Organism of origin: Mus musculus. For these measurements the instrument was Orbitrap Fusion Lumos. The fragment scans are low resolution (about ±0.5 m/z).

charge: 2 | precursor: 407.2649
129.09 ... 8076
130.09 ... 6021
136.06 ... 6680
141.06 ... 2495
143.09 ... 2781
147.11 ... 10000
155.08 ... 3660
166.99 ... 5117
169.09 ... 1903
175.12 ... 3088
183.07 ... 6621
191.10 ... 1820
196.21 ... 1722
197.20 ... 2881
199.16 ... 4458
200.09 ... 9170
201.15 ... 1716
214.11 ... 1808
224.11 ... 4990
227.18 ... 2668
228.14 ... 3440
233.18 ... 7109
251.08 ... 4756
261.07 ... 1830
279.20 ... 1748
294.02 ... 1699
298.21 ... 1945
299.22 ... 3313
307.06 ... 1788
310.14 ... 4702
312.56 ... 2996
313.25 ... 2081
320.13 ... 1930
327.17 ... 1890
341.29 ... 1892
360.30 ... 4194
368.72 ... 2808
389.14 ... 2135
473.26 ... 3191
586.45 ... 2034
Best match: NIILGGVK 60%
Precursor neutral mass: 812.515 Da
Ions assigned: 147.11 is y1; 360.30 is y4; 473.26 is y5; 586.45 is y6; 228.14 is b2; 341.29 is b3; 129.09 is y1-18; 200.09 is a2; 313.25 is a3